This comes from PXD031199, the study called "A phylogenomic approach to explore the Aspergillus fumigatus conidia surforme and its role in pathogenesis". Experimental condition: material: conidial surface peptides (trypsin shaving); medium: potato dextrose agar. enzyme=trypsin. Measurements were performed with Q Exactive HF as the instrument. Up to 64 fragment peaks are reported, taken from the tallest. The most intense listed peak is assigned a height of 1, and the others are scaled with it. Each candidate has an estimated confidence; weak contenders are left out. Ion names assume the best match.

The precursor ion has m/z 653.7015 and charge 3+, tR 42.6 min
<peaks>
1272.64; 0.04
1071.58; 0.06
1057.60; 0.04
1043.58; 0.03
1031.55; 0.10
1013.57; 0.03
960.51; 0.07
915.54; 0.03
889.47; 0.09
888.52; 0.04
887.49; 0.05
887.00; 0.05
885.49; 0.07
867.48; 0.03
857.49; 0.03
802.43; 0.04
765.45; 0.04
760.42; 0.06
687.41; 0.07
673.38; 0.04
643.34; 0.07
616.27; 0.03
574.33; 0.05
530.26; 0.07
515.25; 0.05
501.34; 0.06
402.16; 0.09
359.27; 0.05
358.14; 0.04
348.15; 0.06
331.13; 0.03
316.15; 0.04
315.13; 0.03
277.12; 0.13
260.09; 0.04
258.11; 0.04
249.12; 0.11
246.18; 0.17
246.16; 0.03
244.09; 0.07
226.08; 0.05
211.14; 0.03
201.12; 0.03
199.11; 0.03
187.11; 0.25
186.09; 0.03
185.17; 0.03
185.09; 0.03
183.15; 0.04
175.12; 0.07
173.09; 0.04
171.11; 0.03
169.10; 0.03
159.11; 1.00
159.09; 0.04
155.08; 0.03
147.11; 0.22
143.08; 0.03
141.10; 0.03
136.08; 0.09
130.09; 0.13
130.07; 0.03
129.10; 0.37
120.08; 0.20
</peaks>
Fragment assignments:
129.10  y1-H2O
147.11  y1
246.18  y2
130.09  y1-NH3
136.08  imm. Y
887.00  y17(2+)
359.27  y3
915.54  y18(2+)
315.13  b3
Best candidate: EGQTPLILASALGYEGIVK
Confidence: strong
Matched intensity: 22%
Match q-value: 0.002
Source protein: Heterokaryon incompatibility domain-containing protein (An03g03270, A0AAJ6QBA5)
Location: 948-966
Another precursor seems to contribute: FEAASDITVQAR (2+, m/z 654.33): y1 175.12, y2 246.16, b2 277.12, b3 348.15, y5 574.33, y6 687.41, y8 889.47, y9 960.51, y10 1031.55